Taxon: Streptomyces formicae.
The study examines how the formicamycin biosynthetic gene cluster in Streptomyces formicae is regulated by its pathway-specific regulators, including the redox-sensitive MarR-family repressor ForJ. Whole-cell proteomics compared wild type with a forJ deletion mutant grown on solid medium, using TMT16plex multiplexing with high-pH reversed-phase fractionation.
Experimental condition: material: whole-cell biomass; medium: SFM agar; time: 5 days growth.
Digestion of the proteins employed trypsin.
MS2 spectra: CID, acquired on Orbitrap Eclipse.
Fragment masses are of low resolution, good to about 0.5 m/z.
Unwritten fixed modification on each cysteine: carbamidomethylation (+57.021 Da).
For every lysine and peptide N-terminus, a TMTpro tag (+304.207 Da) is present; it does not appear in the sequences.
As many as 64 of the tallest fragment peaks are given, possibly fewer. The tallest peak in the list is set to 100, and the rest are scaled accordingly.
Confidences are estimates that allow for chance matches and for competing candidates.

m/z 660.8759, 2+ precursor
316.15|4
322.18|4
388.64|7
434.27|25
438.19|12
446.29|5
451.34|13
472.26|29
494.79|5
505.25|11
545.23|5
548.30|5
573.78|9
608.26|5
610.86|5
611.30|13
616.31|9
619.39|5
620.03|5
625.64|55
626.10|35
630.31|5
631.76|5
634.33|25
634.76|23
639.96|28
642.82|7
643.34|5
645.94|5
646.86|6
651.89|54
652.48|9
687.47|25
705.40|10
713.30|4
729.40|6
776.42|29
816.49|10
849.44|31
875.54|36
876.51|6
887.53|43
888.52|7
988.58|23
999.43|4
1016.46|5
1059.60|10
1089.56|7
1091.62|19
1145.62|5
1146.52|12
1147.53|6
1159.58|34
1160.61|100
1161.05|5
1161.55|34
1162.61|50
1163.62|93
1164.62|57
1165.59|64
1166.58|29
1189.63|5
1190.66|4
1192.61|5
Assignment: EAEAAVIASR (prob. 99%)
Modifications: only the fixed ones
Elemental formula: C50[13C]7H98N14[15N]2O19
Mass error: +0.2 ppm
Share of listed intensity explained: 29%
From protein: DUF3817 domain-containing protein (KY5_5526, A0A291QGD1)
Neutral mass: 1319.737 Da
Peaks accounted for:
316.15|4 [y3-NH3]
322.18|4 [?]
388.64|7 [?]
434.27|25 [b1]
438.19|12 [?]
446.29|5 [y4]
451.34|13 [?]
472.26|29 [?]
494.79|5 [?]
505.25|11 [b2]
545.23|5 [?]
548.30|5 [?]
573.78|9 [?]
608.26|5 [?]
610.86|5 [?]
611.30|13 [?]
616.31|9 [b3-H2O or y6]
619.39|5 [?]
620.03|5 [?]
625.64|55 [?]
626.10|35 [?]
630.31|5 [?]
631.76|5 [?]
634.33|25 [b3]
634.76|23 [?]
639.96|28 [?]
642.82|7 [?]
643.34|5 [?]
645.94|5 [?]
646.86|6 [?]
651.89|54 [parent-H2O++]
652.48|9 [?]
687.47|25 [y7]
705.40|10 [b4]
713.30|4 [?]
729.40|6 [?]
776.42|29 [b5]
816.49|10 [y8]
849.44|31 [?]
875.54|36 [b6]
876.51|6 [b6 iso1]
887.53|43 [y9]
888.52|7 [y9 iso1]
988.58|23 [b7]
999.43|4 [?]
1016.46|5 [?]
1059.60|10 [b8]
1089.56|7 [?]
1091.62|19 [?]
1145.62|5 [?]
1146.52|12 [b9]
1147.53|6 [b9 iso1]
1159.58|34 [?]
1160.61|100 [?]
1161.05|5 [?]
1161.55|34 [?]
1162.61|50 [?]
1163.62|93 [?]
1164.62|57 [?]
1165.59|64 [?]
1166.58|29 [?]
1189.63|5 [?]
1190.66|4 [?]
1192.61|5 [?]